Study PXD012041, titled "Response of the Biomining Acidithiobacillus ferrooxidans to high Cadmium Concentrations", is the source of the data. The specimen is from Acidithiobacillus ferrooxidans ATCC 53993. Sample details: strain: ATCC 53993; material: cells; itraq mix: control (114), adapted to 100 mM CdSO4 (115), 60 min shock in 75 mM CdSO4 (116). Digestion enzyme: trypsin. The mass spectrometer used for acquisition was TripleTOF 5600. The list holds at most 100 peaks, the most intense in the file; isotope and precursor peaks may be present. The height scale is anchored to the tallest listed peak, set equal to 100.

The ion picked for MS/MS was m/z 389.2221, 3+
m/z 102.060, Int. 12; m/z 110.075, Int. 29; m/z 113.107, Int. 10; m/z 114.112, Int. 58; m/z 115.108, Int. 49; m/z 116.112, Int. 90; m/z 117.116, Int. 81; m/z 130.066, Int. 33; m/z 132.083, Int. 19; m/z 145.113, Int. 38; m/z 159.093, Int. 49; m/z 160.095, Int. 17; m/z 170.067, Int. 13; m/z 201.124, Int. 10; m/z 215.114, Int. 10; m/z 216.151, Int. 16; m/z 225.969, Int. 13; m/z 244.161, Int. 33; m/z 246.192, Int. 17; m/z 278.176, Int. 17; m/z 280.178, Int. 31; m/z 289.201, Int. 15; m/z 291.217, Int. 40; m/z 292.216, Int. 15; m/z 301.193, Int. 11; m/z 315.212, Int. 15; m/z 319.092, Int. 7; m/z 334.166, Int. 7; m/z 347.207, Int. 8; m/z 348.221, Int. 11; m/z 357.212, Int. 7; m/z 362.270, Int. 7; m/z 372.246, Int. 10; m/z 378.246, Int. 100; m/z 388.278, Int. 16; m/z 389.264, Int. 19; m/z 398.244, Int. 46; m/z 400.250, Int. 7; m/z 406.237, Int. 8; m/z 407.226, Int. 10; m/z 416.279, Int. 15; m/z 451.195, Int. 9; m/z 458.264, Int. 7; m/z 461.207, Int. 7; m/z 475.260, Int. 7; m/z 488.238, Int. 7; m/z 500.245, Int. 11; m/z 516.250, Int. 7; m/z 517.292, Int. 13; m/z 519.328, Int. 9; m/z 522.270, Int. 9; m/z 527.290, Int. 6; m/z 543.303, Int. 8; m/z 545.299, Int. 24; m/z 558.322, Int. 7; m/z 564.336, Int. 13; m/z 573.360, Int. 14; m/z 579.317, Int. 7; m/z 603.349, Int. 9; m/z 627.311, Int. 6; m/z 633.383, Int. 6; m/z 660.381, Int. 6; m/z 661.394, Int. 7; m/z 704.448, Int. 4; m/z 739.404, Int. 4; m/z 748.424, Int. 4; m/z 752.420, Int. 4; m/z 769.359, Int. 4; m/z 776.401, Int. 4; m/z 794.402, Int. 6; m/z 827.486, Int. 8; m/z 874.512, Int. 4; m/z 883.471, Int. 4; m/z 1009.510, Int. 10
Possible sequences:
1. [iTRAQ4plex]-VATEGWSK[iTRAQ4plex]: 0.95
Modifications: an iTRAQ 4-plex tag on the N-terminus and an iTRAQ 4-plex tag on K8
Monoisotopic mass: 1164.6383 Da
Cleavages seen: 5 of 7
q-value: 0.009
Protein: 1-(5-phosphoribosyl)-5-[(5-phosphoribosylamino)methylideneamino] imidazole-4-carboxamide isomerase (hisA, B5EQF1)
Residues the ladder does not order: V1-A2, T3-E4
Labelled peaks:
378.246 y2
116.112 tag reporter
117.116 tag reporter
114.112 tag reporter
115.108 tag reporter
159.093 immonium W
398.244 b3-H2O
291.217 y1
545.299 b4
315.212 b2
564.336 y3
603.349 y4-H2O
527.290 b4-H2O